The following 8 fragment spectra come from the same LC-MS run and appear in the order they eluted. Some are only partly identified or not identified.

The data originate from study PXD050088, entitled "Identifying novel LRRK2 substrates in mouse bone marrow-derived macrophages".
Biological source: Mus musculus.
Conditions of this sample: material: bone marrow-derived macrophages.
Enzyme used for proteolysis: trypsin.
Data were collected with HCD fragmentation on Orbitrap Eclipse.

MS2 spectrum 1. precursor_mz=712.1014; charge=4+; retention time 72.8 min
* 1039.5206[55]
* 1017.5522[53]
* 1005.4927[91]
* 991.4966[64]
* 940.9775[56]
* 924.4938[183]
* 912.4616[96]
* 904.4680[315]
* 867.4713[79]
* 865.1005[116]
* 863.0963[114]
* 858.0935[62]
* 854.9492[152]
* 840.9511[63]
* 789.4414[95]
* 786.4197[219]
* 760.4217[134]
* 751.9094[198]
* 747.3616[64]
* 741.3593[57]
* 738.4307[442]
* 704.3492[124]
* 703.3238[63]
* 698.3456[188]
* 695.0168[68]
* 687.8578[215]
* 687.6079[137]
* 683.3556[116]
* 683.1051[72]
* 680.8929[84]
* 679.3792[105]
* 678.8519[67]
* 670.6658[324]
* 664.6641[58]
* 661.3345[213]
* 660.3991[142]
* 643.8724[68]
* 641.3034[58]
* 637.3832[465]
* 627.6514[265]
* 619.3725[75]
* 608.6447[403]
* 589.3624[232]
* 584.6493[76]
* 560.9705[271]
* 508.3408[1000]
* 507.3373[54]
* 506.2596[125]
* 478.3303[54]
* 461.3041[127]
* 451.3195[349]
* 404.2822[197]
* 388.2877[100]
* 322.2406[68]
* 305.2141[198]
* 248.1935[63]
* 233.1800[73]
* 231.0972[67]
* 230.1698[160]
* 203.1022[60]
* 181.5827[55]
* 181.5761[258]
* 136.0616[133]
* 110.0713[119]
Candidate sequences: {"[TMTpro]-VGQAQ[Deamidated]DILRT[Phospho]DSHDGETEGK[TMTpro]": "90%"}
Assigned peaks:
ion	m/z
Imm-H	110.07
ET-CO internal	203.10
ET internal	231.10
tag ion	305.21
b1	404.28
y1	451.32
b2	461.30
y2	508.34
b3	589.36
y3-H2O	619.37
y3	637.38
b14+++	641.30
b9++	643.87
b4	660.40
precursor-H3PO4++++	687.61
precursor-H3PO4++++ iso1	687.86
b16+++	703.32
y4	738.43
b12-H3PO4++	786.42
b5	789.44
b13-H3PO4++	854.95
y5	867.47
b6	904.47
b14-H3PO4++	912.46
y6	924.49
b15-H3PO4++	940.98
b16-H3PO4++	1005.49
b7	1017.55
y7	1039.52

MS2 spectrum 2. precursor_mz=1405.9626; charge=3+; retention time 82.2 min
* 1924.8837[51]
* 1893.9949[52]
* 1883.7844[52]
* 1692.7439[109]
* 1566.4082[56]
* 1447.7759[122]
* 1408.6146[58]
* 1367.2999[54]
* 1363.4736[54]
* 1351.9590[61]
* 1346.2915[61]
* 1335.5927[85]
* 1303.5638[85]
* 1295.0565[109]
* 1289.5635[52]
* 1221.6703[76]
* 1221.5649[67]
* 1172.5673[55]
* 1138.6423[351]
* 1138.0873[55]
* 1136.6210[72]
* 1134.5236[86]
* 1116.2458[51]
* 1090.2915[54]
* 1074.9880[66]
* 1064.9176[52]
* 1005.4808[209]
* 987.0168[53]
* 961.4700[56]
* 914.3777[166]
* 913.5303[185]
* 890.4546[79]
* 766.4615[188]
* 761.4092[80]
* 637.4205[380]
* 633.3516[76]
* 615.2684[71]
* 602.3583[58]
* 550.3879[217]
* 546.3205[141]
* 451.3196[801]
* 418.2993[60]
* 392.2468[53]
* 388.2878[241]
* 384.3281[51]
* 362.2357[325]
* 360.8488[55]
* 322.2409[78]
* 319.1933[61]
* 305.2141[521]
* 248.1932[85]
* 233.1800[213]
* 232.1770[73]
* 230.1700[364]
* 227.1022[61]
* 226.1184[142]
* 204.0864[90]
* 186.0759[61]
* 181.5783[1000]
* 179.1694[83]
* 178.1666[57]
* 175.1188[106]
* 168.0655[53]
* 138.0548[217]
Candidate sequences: {"[TMTpro]-GPSSQEDESGGLEDS[Phospho]PDRGAC[Carbamidomethyl]STPEM[Oxidation]PQFESVK[TMTpro] isolated at M+1": "45%", "[TMTpro]-GPSSQEDESGGLEDSPDRGAC[Carbamidomethyl]ST[Phospho]PEM[Oxidation]PQFESVK[TMTpro] isolated at M+1": "35%", "[TMTpro]-GPSSQEDESGGLEDSPDRGAC[Carbamidomethyl]S[Phospho]TPEM[Oxidation]PQFESVK[TMTpro] isolated at M+1": "15%"}
Same sequence; the site is what is uncertain.
Assigned peaks (first sequence):
ion	m/z
tag ion	305.21
b1	362.24
y1	451.32
b3	546.32
y2	550.39
b4	633.35
y3	637.42
b5	761.41
y4	766.46
b6	890.45
y5	913.53
b7	1005.48
b8	1134.52
y7	1138.64
b9	1221.56
b23-H3PO4++	1303.56
b11	1335.59
y10-CH4SO	1447.78
b14	1692.74

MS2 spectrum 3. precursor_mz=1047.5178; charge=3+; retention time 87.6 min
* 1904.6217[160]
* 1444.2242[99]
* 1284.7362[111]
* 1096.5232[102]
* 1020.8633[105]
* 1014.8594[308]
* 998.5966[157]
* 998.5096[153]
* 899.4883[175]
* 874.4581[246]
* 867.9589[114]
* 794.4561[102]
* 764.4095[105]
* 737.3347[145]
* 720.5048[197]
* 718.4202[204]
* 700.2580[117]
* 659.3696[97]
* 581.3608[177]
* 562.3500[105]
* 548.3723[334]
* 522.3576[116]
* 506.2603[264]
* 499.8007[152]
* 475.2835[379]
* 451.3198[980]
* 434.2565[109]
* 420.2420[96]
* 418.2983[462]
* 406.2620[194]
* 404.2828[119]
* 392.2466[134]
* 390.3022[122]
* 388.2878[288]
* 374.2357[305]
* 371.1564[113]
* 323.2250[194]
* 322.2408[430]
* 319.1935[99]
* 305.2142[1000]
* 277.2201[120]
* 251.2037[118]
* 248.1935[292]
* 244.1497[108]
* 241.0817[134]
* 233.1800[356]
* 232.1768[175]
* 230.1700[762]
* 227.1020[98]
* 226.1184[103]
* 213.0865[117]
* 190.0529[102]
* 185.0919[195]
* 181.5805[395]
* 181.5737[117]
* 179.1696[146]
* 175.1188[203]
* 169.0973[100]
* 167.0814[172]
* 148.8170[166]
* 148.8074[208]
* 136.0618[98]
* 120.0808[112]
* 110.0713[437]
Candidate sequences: {"[TMTpro]-STPSSQPS[Phospho]AN[Deamidated]GVQTEGLDYDRLK[TMTpro] isolated at M+1": "75%"}
Assigned peaks:
ion	m/z
tag ion	305.21
b1	392.25
y1	451.32
b2-H2O	475.28
y5++	499.80
a3	562.35
b4-H2O	659.37
y3	720.50
b5	764.41
b6-H2O	874.46
y13++	899.49
y5	998.60

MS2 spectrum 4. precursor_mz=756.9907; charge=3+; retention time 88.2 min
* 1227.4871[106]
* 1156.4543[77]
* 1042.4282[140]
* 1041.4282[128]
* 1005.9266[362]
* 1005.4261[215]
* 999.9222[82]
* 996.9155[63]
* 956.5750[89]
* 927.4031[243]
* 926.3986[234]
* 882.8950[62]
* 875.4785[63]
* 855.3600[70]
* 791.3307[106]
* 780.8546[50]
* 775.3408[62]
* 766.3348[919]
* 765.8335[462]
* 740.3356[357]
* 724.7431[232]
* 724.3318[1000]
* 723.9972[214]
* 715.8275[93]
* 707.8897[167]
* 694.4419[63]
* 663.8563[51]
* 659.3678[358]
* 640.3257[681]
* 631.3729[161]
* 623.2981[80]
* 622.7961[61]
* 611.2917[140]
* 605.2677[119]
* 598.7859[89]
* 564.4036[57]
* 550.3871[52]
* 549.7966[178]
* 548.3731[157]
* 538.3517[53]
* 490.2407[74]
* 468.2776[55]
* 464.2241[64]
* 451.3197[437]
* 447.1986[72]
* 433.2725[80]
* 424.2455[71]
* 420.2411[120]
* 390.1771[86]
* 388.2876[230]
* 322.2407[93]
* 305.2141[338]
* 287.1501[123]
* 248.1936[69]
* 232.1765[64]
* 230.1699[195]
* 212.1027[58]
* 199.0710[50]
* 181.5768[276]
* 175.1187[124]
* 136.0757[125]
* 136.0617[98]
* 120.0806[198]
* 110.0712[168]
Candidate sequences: {"[TMTpro]-YGDFRADDADEFGYS[Phospho]R isolated at M+1": "40%"}
Assigned peaks:
ion	m/z
Imm-F	120.08
Imm-Y	136.08
y1	175.12
tag ion	305.21
y4-H3PO4	464.22
b1	468.28
DFRA internal	490.24
y5-H3PO4	611.29
b8++	622.80
b8++ iso1	623.30
b3	640.33
b10++	715.83
precursor-H3PO4+++	724.00
precursor-H3PO4+++ iso1	724.33
y6-H3PO4	740.34
y13-H3PO4++	765.83
y13-H3PO4++ iso1	766.33
y7-H3PO4	855.36
y8-H3PO4	926.40
y8-H3PO4 iso1	927.40
y9-H3PO4	1041.43
y9-H3PO4 iso1	1042.43
y10-H3PO4	1156.45
y11-H3PO4	1227.49

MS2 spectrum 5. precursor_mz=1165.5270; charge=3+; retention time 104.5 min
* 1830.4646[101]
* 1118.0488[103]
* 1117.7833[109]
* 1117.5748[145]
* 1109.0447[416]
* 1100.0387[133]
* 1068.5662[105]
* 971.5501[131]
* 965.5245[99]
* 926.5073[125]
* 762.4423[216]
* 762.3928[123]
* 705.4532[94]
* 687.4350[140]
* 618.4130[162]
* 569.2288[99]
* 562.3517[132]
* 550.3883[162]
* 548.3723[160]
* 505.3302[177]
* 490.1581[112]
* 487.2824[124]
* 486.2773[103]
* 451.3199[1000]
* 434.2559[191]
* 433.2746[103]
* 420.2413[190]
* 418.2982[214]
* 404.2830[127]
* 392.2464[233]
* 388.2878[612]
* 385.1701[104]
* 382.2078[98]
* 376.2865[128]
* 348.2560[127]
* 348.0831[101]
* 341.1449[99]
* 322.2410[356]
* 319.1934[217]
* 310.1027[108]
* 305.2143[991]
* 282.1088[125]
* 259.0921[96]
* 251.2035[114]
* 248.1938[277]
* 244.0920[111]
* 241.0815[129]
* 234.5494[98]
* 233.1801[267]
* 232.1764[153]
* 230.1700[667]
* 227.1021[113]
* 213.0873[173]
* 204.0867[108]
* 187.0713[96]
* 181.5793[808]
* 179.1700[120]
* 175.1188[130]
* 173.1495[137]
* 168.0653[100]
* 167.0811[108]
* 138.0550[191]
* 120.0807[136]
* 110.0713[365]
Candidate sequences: {"[TMTpro]-SLLSHEFQDET[Phospho]DTEEET[Phospho]LYSSK[TMTpro]H isolated at M+1": "15%", "[TMTpro]-SLLSHEFQDETDT[Phospho]EEET[Phospho]LYSSK[TMTpro]H isolated at M+1": "10%", "[TMTpro]-SLLSHEFQDET[Phospho]DTEEETLY[Phospho]SSK[TMTpro]H isolated at M+1": "10%", "[TMTpro]-SLLSHEFQDET[Phospho]DT[Phospho]EEETLYSSK[TMTpro]H isolated at M+1": "10%"}
Same sequence; the site is what is uncertain.
Assigned peaks (first sequence):
ion	m/z
Imm-H	110.07
Imm-F	120.08
tag ion	305.21
b1	392.25
b6++	486.28
b2	505.33
b3	618.41
b4-H2O	687.44
b4	705.45
y4	762.44
b6	971.55

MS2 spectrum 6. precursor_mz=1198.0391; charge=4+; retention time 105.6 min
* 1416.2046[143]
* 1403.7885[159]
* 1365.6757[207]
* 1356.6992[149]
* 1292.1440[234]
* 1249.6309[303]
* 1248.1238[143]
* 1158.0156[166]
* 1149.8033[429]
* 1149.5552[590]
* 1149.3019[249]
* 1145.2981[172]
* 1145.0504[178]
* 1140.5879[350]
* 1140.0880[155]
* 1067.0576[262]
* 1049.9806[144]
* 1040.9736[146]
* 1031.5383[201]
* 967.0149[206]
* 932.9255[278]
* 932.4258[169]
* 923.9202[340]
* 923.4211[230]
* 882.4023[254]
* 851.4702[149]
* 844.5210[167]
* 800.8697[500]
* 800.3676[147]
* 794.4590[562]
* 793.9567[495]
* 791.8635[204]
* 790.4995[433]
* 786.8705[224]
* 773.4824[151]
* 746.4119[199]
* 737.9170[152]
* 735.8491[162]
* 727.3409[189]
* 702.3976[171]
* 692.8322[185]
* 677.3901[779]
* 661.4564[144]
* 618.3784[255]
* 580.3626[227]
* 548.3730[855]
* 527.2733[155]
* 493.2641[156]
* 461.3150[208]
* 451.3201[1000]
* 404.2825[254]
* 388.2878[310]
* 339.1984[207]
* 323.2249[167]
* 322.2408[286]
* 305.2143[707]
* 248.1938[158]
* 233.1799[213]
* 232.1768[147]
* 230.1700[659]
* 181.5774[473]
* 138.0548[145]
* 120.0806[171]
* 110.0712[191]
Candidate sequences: no confident match

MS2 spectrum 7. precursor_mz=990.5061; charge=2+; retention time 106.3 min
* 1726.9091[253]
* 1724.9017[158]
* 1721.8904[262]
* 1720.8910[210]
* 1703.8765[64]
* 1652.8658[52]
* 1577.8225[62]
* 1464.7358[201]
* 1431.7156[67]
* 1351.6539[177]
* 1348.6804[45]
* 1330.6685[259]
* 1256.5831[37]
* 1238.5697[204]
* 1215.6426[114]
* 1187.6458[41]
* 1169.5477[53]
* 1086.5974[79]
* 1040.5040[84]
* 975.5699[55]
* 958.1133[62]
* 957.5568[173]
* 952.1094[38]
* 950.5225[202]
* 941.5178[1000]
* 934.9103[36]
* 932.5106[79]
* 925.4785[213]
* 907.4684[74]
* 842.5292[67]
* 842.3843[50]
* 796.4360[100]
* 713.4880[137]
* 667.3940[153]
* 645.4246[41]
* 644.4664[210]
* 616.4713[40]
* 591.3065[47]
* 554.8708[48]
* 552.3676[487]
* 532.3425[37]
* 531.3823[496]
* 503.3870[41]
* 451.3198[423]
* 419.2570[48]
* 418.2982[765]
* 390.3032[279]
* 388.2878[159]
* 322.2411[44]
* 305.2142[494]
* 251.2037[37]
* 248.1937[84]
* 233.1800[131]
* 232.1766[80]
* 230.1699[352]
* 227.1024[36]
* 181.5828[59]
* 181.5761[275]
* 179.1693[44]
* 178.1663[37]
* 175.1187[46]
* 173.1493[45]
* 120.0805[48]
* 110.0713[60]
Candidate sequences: {"[TMTpro]-LLLS[Phospho]EDEEDTK[TMTpro]": "99%"}
Assigned peaks:
ion	m/z
tag ion	305.21
a1	390.30
b1	418.30
y1	451.32
a2	503.39
b2	531.38
y2	552.37
a3	616.47
b3	644.47
y3	667.39
b4-H3PO4	713.49
y4	796.44
b5-H3PO4	842.53
y5-H2O	907.47
y5	925.48
precursor-H3PO4++	941.52
b6-H3PO4	957.56
y6	1040.50
b7-H3PO4	1086.60
y7	1169.55
b8-H3PO4	1215.64
y8-H3PO4	1238.57
b9-H3PO4	1330.67
y9-H3PO4	1351.65
b10-H3PO4	1431.72
y10-H3PO4	1464.74

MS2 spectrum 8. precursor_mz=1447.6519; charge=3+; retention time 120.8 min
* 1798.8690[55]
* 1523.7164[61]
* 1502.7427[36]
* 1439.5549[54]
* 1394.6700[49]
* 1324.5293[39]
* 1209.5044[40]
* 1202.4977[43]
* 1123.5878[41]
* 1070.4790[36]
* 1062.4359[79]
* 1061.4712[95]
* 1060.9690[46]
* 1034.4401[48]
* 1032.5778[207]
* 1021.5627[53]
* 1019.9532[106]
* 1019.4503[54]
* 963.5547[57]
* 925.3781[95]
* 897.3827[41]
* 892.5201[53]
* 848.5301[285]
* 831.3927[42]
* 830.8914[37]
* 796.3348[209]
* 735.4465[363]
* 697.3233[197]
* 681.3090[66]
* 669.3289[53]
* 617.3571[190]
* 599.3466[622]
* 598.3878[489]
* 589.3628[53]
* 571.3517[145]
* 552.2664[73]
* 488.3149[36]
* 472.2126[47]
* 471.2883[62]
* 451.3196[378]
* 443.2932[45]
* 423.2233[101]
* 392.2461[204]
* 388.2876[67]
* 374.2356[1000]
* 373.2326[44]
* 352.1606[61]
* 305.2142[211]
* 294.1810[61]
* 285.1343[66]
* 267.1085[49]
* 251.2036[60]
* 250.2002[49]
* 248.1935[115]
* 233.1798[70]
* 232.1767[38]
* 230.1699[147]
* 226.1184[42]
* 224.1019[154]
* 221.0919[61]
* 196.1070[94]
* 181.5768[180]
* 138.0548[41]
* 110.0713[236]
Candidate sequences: {"[TMTpro]-RSPQPPAEEDEDDFDDTLVAIDT[Phospho]YNC[Carbamidomethyl]DLHFK[TMTpro]": "20%", "[TMTpro]-RS[Phospho]PQPPAEEDEDDFDDTLVAIDTYNC[Carbamidomethyl]DLHFK[TMTpro]": "15%", "[TMTpro]-RSPQPPAEEDEDDFDDT[Phospho]LVAIDTYNC[Carbamidomethyl]DLHFK[TMTpro]": "10%", "[TMTpro]-RSPQPPAEEDEDDFDDTLVAIDTY[Phospho]NC[Carbamidomethyl]DLHFK[TMTpro]": "10%"}
Same sequence; the site is what is uncertain.
Assigned peaks (first sequence):
ion	m/z
Imm-H	110.07
tag ion	305.21
y1	451.32
y2	598.39
y3	735.45
y4	848.53
y5	963.55
y6	1123.59
b11-NH3	1523.72